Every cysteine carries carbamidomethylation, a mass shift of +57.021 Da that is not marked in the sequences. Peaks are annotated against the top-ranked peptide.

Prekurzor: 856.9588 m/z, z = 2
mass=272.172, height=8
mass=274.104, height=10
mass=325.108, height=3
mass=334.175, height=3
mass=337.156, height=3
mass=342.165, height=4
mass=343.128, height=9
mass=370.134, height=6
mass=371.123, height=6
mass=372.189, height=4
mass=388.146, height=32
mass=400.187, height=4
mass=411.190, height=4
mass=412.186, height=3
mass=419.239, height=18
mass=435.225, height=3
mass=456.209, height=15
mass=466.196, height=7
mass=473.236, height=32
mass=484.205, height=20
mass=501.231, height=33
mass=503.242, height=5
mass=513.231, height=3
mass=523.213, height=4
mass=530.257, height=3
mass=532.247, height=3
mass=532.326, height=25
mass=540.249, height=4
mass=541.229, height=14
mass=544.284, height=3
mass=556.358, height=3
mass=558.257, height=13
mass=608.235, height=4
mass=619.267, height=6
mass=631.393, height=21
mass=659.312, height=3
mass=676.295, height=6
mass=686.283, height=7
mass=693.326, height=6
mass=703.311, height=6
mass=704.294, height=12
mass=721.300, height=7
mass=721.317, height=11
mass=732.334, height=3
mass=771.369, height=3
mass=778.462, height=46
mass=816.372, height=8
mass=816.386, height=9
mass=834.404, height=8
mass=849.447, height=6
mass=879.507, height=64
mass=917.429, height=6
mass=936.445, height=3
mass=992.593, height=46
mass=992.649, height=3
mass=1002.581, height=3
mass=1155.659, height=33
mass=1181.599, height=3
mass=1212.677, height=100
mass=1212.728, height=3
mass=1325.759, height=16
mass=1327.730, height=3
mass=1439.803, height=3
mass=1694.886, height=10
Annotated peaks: 272.172 -> y2 +PR | 419.239 -> y3 +F | 532.326 -> y4 +L | 631.393 -> y5 +V | 778.462 -> y6 +F | 879.507 -> y7 +T | 992.593 -> y8 +L | 1155.659 -> y9 +Y | 1212.677 -> y10 +G | 1325.759 -> y11 +I | 1439.803 -> y12 +N | 274.104 -> b3 +TGD | 388.146 -> b4 +N | 501.231 -> b5 +I | 558.257 -> b6 +G | 721.317 -> b7 +Y | 834.404 -> b8 +L | 1181.599 -> b11 +TFV | 370.134 -> b4-H2O | 371.123 -> b4-NH3 | 484.205 -> b5-NH3 | 541.229 -> b6-NH3 | 703.311 -> b7-H2O | 704.294 -> b7-NH3 | 816.386 -> b8-H2O | 917.429 -> b9-H2O | 473.236 -> a5 | 530.257 -> a6 | 693.326 -> a7 | 334.175 -> int. IGY | 435.225 -> int. GYLT
Best candidate: TGDNIGYLTFVLFPR - 0.99
Mods: none; Molecular formula: C81H121N19O22; Calculated mass: 1711.8934 Da; Precursor error: +5.7 ppm; Matched intensity: 80%; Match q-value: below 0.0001

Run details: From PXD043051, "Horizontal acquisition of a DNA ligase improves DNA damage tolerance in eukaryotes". The biological source of the sample is Adineta vaga. Conditions of this sample: material: whole animal soluble protein extract. The protease here was trypsin. Mass spectrometer: timsTOF Pro.